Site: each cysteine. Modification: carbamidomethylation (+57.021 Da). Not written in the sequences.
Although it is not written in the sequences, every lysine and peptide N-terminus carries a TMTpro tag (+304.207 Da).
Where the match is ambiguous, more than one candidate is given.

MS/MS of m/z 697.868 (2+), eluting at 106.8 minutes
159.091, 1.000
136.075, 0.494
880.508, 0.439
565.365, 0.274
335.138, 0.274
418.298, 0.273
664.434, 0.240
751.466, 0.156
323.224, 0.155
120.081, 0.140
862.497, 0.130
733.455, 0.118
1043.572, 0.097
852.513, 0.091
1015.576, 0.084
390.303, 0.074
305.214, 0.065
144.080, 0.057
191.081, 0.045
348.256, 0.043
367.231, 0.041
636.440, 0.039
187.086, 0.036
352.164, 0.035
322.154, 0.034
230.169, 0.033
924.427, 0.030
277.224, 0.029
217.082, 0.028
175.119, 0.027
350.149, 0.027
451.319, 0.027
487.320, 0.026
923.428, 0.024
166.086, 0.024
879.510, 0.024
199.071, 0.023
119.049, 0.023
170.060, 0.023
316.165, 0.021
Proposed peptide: IFVSEYWF 0.99
Formula: C65[13C]7H96N10[15N]2O16 | Theoretical neutral mass: 1393.7243 Da | Share of listed intensity explained: 81% | Backbone bonds with an ion: 7 of 7 | Protein: Fibulin-1 (FBLN1, P23142) | Organism: Homo sapiens
Assignments:
W immonium 159.091
Y immonium 136.075
b5 880.508
b2 565.365
b1 418.298
b3 664.434
b4 751.466
F immonium 120.081
b5-H2O 862.497
b4-H2O 733.455
b6 1043.572
a5 852.513
a6 1015.576
a1 390.303
whole tag 305.214
a3 636.440
y2 352.164
internal YW-CO 322.154
internal SE 217.082
internal YW 350.149
y1 166.086
internal SE-H2O 199.071

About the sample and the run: Biological source: Homo sapiens. The peptides come from proteins digested with trypsin. MS/MS on Orbitrap Exploris 480, fragmentation by HCD.